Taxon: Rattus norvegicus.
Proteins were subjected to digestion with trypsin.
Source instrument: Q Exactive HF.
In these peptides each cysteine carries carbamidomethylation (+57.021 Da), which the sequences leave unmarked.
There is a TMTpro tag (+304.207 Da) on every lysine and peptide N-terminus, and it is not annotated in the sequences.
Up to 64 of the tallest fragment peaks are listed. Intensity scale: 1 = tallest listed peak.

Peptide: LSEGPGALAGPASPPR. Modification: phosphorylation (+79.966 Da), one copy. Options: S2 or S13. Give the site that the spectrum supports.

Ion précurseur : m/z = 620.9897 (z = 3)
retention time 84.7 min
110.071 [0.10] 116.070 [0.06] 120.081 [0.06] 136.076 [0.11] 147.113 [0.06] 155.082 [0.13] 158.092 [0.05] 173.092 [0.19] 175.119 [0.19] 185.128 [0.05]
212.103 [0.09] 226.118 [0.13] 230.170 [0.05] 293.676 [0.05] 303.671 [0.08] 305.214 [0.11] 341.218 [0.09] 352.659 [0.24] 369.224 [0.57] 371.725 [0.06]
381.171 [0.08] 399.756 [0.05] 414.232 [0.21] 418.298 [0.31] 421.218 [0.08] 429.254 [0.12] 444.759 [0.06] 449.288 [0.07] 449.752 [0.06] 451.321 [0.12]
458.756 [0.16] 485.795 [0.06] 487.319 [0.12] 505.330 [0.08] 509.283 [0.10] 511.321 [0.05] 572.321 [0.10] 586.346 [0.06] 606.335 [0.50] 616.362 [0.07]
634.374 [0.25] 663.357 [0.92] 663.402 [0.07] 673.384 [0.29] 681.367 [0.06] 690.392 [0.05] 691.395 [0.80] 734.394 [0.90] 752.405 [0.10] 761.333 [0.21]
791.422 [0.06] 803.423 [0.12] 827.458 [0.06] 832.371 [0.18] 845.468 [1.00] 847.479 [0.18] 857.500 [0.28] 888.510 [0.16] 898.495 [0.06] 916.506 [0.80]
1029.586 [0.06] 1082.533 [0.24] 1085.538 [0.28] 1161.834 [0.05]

S13 is the modified position, so the peptide reads LSEGPGALAGPAS[Phospho]PPR. The assignment to S13 agrees with b4 at 691.395, b6 at 845.468 and b7 at 916.506, while the assignment to S2 does not.

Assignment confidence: very high
Marked peaks:
- internal GP, 155.082
- y1-17, 158.092
- y1, 175.119
- internal AL, 185.128
- internal GPG, 212.103
- internal PGA, 226.118
- y6-98^2, 303.671
- tag ion, 305.214
- y6^2, 352.659
- y3, 369.224
- y7^2, 381.171
- b1, 418.298
- b2-18, 487.319
- b2, 505.330
- y5-98, 509.283
- y6-98, 606.335
- b3-18, 616.362
- b3, 634.374
- y7-98, 663.357
- a4, 663.402
- b4-18, 673.384
- b4, 691.395
- y8-98, 734.394
- y7, 761.333
- b6-18, 827.458
- y8, 832.371
- b6, 845.468
- y9-98, 847.479
- a7, 888.510
- b7-18, 898.495
- b7, 916.506
- b8, 1029.586